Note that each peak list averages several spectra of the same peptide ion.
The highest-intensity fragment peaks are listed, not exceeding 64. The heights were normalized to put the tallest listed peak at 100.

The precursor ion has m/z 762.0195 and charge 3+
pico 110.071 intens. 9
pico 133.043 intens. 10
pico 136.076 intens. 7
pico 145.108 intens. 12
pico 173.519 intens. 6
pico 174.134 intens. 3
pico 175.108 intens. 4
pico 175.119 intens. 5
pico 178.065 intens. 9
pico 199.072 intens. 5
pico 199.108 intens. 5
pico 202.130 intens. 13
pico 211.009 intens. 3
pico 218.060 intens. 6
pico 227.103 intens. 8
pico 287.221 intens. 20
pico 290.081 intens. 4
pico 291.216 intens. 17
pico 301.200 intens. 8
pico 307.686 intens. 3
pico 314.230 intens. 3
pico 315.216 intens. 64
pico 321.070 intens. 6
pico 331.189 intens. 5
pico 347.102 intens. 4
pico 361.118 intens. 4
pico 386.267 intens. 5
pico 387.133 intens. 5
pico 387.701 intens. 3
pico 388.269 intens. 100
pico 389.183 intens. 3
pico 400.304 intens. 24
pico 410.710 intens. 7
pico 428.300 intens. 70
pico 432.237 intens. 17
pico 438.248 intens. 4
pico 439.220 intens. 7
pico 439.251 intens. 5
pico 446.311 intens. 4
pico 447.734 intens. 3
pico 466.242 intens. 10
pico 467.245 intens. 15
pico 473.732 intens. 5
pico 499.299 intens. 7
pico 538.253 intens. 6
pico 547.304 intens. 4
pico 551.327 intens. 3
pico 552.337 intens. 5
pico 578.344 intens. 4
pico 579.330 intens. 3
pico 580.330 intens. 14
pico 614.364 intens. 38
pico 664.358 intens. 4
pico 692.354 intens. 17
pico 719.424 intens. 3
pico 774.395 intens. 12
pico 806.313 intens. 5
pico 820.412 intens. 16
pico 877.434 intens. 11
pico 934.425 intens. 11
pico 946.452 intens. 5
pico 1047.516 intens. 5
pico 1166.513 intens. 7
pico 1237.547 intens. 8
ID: [+144.1021]-WTPYQGC[+57.0215]EALC[+57.0215]C[+57.0215]PEPK[+144.1021] (prob. 99%)
Modified residues: an iTRAQ 4-plex tag on the N-terminus, carbamidomethylation on C7, carbamidomethylation on C11, carbamidomethylation on C12 and an iTRAQ 4-plex tag on K16; Molecular formula: C94[13C]6H150N24[15N]2O29S3; Calculated monoisotopic mass: 2283.0366 Da
Peak labels:
imm C(cam)	133.043
imm Y	136.076
cleaved tag	145.108
y1	291.216
y4(2+)	307.686
b1	331.189
internal-GC[+57.0215]E	347.102
internal-C[+57.0215]EA	361.118
internal-C[+57.0215]PE	387.133
y5(2+)	387.701
y2	388.269
internal-PYQ	389.183
b2	432.237
y3-H2O	499.299
y4	614.364
a4	664.358
b4	692.354
y5	774.395
b5	820.412
b6	877.434
y6	934.425
y7	1047.516
b8	1166.513
b9	1237.547

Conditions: Sample origin: Plasmodium falciparum. The peptide ions were fragmented by HCD.